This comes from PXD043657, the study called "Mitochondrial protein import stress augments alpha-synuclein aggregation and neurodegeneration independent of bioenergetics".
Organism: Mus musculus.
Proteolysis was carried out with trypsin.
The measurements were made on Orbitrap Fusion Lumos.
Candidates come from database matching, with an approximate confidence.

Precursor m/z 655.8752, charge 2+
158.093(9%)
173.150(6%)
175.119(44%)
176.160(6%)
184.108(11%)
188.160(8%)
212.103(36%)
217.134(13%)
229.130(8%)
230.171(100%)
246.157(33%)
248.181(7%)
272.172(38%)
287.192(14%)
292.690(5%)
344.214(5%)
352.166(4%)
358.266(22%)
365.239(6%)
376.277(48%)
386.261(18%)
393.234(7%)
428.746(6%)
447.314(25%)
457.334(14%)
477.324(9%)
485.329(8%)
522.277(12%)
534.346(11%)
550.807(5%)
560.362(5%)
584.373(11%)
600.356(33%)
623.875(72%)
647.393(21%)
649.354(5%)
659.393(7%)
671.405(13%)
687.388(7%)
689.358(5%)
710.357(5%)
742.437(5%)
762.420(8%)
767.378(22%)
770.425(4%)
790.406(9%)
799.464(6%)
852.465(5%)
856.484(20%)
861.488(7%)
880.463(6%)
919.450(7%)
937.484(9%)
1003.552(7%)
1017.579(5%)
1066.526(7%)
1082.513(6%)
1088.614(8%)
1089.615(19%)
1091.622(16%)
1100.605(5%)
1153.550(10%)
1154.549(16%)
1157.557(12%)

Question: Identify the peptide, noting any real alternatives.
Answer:
#1 [+229.1629]-GVVDSM[+15.9949]TK[+229.1629]: confident, 99%

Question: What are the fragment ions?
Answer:
230.171 → whole tag
287.192 → b1
358.266 → a2
376.277 → y1
386.261 → b2
457.334 → a3
477.324 → y2
485.329 → b3
560.362 → y3-CH4SO
600.356 → b4
623.875 → parent-CH4SO++
647.393 → y4-CH4SO
659.393 → a5
687.388 → b5
762.420 → y5-CH4SO
770.425 → b6-CH4SO
861.488 → y6-CH4SO
Probably mixed in: [+229.1629]-YETSGIGEAR (2+), giving y1 175.119, y2 246.157, b2 522.277, y7 689.358, b4 710.357, b5 767.378, y8 790.406, b6 880.463, y9 919.450, b7 937.484, b8 1066.526